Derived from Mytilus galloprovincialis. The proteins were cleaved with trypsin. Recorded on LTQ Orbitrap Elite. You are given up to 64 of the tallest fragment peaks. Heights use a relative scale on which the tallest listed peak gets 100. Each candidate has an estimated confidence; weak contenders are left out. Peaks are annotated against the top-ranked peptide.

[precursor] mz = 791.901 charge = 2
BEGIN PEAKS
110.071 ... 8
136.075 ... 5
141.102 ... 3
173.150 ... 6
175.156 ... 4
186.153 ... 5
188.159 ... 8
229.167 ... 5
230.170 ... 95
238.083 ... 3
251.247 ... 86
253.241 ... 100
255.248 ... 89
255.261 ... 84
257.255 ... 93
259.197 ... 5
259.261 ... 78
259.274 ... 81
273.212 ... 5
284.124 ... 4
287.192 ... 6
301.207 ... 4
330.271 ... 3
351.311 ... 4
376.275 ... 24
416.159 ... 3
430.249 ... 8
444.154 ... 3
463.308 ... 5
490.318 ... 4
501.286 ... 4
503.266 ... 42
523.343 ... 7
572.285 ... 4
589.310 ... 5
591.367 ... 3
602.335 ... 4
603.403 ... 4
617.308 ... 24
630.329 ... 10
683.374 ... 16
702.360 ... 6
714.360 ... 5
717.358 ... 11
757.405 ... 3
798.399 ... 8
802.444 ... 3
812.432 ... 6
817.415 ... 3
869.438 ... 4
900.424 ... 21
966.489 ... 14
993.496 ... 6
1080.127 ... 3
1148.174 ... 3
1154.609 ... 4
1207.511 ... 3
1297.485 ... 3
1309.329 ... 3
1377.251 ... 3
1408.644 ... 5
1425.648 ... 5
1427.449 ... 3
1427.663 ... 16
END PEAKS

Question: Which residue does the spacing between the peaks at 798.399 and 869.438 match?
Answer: The spacing comes out at 71.039. That corresponds to alanine (A), residue mass 71.037.

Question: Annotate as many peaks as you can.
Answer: y1 +K(tmt) (376.275), y2 +F (523.343), y3 +C(cam) (683.374), y4 +D (798.399), y5 +A (869.438), y6 +P (966.489), b1 +(tmt)-G (287.192), b3 +TD (503.266), b4 +N (617.308), b5 +P (714.360), b7 +AD (900.424), a1 (259.197), a4 (589.310), tag ion (230.170)

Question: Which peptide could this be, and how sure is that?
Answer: (tmt)-GTDNPADC(cam)FK(tmt) (high)
Apparently also in the isolation window: (tmt)-AEAESLYQSK(tmt) (2+), giving b2 (430.249), y2 (463.308), b3 (501.286), y3 (591.367), b4 (630.329), b5 (717.358)